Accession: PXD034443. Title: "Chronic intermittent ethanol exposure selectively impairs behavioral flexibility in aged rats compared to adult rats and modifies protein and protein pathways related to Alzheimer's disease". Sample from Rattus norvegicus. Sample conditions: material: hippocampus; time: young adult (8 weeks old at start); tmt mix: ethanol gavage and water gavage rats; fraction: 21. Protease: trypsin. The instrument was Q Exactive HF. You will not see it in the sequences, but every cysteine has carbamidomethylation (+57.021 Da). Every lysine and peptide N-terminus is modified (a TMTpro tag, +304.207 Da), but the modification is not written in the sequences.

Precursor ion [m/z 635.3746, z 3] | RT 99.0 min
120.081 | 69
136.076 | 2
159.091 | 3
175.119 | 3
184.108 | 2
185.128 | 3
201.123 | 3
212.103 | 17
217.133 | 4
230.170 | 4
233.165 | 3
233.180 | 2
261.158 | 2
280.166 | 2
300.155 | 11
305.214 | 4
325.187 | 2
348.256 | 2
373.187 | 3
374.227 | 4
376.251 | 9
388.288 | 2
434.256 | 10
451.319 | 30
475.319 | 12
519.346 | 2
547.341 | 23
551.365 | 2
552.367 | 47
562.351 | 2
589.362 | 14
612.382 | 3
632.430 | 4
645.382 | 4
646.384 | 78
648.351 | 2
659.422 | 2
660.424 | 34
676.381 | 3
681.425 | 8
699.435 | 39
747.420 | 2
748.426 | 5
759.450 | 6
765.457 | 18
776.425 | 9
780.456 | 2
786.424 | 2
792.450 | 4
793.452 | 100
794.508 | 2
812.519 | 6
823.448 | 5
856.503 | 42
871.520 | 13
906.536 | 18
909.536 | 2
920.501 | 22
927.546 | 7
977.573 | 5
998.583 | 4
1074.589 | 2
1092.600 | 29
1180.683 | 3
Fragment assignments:
* 451.319 = y1 +K
* 552.367 = y2 +T
* 699.435 = y3 +F
* 812.519 = y4 +L
* 927.546 = y5 +D
* 998.583 = y6 +A
* 376.251 = b1 +A
* 475.319 = b2 +V
* 589.362 = b3 +N
* 646.384 = b4 +G
* 793.452 = b5 +F
* 906.536 = b6 +L
* 977.573 = b7 +A
* 1092.600 = b8 +D
* 681.425 = y3-H2O
* 794.508 = y4-H2O
* 909.536 = y5-H2O
* 776.425 = b5-NH3
* 1074.589 = b8-H2O
* 348.256 = a1
* 765.457 = a5
* 185.128 = internal-LA
* 233.165 = internal-FL-CO
* 261.158 = internal-FL
* 300.155 = internal-LAD
* 120.081 = imm F
* 305.214 = cleaved tag
Ranking:
1) AVNGFLADLFTK, high, 99%
Mods: only the fixed ones | Chemical formula: C77[13C]14H144N16[15N]4O23 | Calculated monoisotopic mass: 1903.1064 Da | Precursor error: -2.3 ppm | Share of listed intensity explained: 68% | Taxon: Rattus norvegicus | Residues whose order the peaks leave open: none